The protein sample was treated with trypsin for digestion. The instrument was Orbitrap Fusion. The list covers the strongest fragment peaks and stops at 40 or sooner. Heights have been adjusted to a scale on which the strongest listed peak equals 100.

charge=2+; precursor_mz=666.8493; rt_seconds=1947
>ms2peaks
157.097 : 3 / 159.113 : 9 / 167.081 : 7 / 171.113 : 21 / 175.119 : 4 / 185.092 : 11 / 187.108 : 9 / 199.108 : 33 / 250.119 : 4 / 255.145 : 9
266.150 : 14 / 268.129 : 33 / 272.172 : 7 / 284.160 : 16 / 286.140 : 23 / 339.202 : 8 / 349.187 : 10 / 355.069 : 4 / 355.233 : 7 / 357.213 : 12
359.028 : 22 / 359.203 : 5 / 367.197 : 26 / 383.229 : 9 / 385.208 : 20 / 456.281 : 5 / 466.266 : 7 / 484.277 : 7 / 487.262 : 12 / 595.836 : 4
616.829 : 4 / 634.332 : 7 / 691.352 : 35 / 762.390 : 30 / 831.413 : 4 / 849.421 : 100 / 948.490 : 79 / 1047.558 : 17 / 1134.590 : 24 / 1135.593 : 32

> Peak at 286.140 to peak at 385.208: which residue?
Peak-to-peak difference 99.068; matches valine (V), residue mass 99.068.

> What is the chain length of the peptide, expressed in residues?
Length: 14 residues.

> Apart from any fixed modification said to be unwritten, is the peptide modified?
Modifications to report: none.

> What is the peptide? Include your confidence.
TPSVVSAGFGASPR
Probability correct: 99%

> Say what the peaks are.
157.097 int(PS-CO), 159.113 int(SV-CO), 167.081 int(PS-H2O), 171.113 a2, 175.119 y1, 185.092 int(PS), 187.108 int(SV), 199.108 b2, 255.145 y2-NH3, 266.150 int(PSV-H2O), 268.129 b3-H2O, 272.172 y2, 284.160 int(PSV), 286.140 b3, 357.213 a4, 359.203 y3, 367.197 b4-H2O, 383.229 int(PSVV), 385.208 b4, 456.281 a5, 466.266 b5-H2O, 484.277 b5, 487.262 y5, 634.332 y6, 691.352 y7, 762.390 y8, 831.413 y9-H2O, 849.421 y9, 948.490 y10, 1047.558 y11, 1134.590 y12, 1135.593 y12 M+1

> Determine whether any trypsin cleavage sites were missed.
Missed sites: 0.

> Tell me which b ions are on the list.
b2, b3, b4 and b5.

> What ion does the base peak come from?
The m/z 849.421 peak is y9, meaning the last 9 residues (SAGFGASPR), charge 1+.

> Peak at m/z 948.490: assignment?
Ion y10 is the peak at m/z 948.490: the last 10 residues (VSAGFGASPR), charge 1+.